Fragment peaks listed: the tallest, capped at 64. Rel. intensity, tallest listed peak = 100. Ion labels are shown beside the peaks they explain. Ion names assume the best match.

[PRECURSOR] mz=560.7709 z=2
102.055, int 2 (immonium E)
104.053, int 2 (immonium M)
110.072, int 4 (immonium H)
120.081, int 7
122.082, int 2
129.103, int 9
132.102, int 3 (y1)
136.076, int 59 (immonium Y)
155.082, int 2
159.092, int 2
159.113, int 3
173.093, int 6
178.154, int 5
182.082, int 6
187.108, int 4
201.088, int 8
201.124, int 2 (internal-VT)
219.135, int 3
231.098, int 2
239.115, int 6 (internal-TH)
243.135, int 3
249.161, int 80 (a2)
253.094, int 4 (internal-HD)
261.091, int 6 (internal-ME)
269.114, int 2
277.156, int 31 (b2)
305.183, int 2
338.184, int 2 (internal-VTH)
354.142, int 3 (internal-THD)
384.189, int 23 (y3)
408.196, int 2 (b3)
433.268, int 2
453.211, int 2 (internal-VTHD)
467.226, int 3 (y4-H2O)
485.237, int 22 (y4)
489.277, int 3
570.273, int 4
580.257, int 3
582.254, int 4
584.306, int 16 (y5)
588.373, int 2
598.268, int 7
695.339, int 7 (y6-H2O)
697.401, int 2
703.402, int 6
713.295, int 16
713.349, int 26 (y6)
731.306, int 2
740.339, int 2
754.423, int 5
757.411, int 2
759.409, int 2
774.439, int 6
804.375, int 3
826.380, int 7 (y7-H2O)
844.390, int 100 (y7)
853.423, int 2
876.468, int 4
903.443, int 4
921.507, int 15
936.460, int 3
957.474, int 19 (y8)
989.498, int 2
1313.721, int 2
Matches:
1) YLMEVTHDL [0.99]
PTMs: none
Elemental formula: C50H77N11O16S
Calculated mass: 1119.5270 Da
Explained intensity: 72%
Backbone bonds with an ion: 7 of 8
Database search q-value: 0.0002
Protein match: Leucine--tRNA ligase, cytoplasmic (LARS1, Q9P2J5)
Residues: 901-909
Taxon: Homo sapiens
Observed mass: 1119.527 Da
Stretches of unproven order: H7-D8

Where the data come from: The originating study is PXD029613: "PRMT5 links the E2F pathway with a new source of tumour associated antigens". Sample: Homo sapiens. Experimental condition: strain: HCT116; material: colon cancer cells. No protease was added before measurement. The spectra were recorded on Orbitrap Fusion Lumos.